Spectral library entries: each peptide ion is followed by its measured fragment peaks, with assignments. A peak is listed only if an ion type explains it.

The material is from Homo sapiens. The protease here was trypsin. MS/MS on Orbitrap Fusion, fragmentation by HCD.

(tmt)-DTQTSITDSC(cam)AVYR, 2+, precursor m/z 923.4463
755.349,999 y6
345.196,450 b1
175.119,353 y1
1501.690,341 y13
230.170,316 intact tag
762.382,309 b5
1091.537,282 b8
875.464,236 b6
574.303,219 b3
1272.584,183 y11
446.243,181 b2
1171.541,181 y10
971.421,169 y8
675.354,154 b4
418.250,153 a2
321.155,139 y2-NH3
914.443,137 p-H2O 2+
136.076,111 imm(Y)
319.106,109 internal SC(cam)A
744.377,106 b5-H2O
914.932,106 p-NH3 2+
338.180,100 y2
546.311,95 a3
1400.650,90 y12
1409.637,89 b11
1338.590,87 b10
158.092,82 y1-NH3
1084.496,81 y9
647.351,81 a4
976.524,74 b7
870.380,73 y7
1178.563,72 b9
857.453,64 b6-H2O
508.285,63 y4
847.466,63 a6
437.249,61 y3
1508.721,56 b12
734.389,56 a5
1383.624,51 y12-NH3
133.043,47 imm(C(cam))
668.319,42 y5
ID confidence: 99%

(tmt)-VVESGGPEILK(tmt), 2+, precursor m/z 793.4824
230.170,999 intact tag
329.238,653 b1
376.275,435 y1
301.243,387 a1
557.348,367 b3
984.521,302 b8
489.358,301 y2
428.306,290 b2
1257.729,257 y10
1029.620,229 y8
758.424,216 b6
1158.654,192 y9
1097.604,179 b9
602.442,168 y3
942.577,156 y7
1210.681,149 b10
644.381,145 b4
828.540,144 y5
885.559,134 y6
701.400,128 b5
956.519,80 a8
1069.606,74 a9
400.312,68 a2
529.355,63 a3
616.386,60 a4
784.479,52 p-H2O 2+
227.102,49 internal PE
340.186,41 internal PEI
731.482,39 y4
284.123,38 internal GPE
1140.633,32 y9-H2O
341.145,26 internal GGPE
155.080,22 internal GP
ID confidence: 99%

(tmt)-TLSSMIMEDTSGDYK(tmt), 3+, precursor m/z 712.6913
749.406,999 b5
600.354,960 b4-H2O
862.489,638 b6
230.170,628 intact tag
618.365,549 b4
539.337,523 y2
376.274,488 y1
798.413,241 y5
721.411,165 a5
731.391,159 b5-H2O
136.075,155 imm(Y)
531.333,145 b3
654.358,137 y3
993.530,116 b7
261.091,114 internal ME
331.218,100 b1
899.461,99 y6
834.491,95 a6
376.116,81 internal MED
233.095,76 internal ME-CO
1014.495,76 y7
444.304,69 b2
1122.574,59 b8
590.369,54 a4
217.082,54 internal DT
1237.610,54 b9
199.070,53 internal DT-H2O
217.137,51 internal MI-CO
245.130,45 internal MI
1143.541,44 y8
996.489,41 y7-H2O
ID confidence: 99%